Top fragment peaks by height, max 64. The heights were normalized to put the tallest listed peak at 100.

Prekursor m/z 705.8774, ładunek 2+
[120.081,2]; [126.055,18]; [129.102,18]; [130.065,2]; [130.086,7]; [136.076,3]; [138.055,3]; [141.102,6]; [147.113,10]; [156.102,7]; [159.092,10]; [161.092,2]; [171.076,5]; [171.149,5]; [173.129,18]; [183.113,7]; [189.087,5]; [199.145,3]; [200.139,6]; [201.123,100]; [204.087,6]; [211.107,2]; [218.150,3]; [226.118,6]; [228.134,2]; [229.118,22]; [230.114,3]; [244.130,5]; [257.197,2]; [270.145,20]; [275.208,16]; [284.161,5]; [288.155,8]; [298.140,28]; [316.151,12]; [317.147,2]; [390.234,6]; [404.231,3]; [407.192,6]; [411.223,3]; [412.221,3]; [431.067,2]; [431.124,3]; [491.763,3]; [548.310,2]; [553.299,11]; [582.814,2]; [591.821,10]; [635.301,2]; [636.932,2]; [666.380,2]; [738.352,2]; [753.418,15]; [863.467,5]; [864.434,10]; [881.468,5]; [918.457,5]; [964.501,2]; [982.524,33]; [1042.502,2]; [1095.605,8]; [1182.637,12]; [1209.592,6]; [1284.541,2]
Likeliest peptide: DISLTQSIYDKK (firm)
Mods: none | Chemical formula: C62H103N15O22 | Theoretical neutral mass: 1409.7402 Da | Explained intensity: 67% | Bonds covered: 10 of 11 | Organism: Homo sapiens | Residues whose order the peaks leave open: D1-I2
Peak labels:
147.11	y1
275.21	y2
390.23	y3
553.30	y4
666.38	y5
753.42	y6
881.47	y7
982.52	y8
491.76	y8^2
1095.61	y9
548.31	y9^2
1182.64	y10
591.82	y10^2
229.12	b2
316.15	b3
129.10	y1-H2O
130.09	y1-NH3
257.20	y2-H2O
863.47	y7-H2O
964.50	y8-H2O
582.81	y10-H2O^2
211.11	b2-H2O
298.14	b3-H2O
411.22	b4-H2O
201.12	a2
288.16	a3
230.11	internal TQ
244.13	internal DK
317.15	internal TQS
407.19	internal YDK
136.08	Imm-Y

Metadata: Source organism: Homo sapiens. How were the ions fragmented? By HCD.